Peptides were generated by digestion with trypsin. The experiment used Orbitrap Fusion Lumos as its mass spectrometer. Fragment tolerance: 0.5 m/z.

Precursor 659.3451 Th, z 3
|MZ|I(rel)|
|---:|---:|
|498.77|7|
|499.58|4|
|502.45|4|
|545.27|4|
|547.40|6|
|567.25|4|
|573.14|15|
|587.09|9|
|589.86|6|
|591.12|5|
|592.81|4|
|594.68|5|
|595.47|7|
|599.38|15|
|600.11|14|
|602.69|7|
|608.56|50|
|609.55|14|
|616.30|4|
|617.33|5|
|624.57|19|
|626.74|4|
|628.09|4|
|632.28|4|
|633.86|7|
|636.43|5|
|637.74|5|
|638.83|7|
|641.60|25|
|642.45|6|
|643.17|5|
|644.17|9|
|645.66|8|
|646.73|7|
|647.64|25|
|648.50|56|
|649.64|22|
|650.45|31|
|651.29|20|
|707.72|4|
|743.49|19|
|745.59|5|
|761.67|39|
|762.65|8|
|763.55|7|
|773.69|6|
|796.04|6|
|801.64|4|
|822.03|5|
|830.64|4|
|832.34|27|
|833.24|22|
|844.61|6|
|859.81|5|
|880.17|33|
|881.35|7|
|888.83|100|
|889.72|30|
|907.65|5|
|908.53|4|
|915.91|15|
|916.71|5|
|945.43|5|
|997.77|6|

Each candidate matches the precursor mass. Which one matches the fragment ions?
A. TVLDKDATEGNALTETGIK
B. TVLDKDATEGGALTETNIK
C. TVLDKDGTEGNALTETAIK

A. Matched b and y ions: 14 for A, 11 for B and 5 for C.

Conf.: 0.99
Assignments:
y17(2+) 888.83
y6 648.50
b12(2+) 608.56
y7 761.67
y16(2+) or y8 832.34
y6+i 649.64
b7 743.49
b11(2+) 573.14
b18(2+) 915.91
b12-H2O(2+) 599.38
y13-H2O(2+) 644.17
y7+i 762.65
b8 844.61
y5 547.40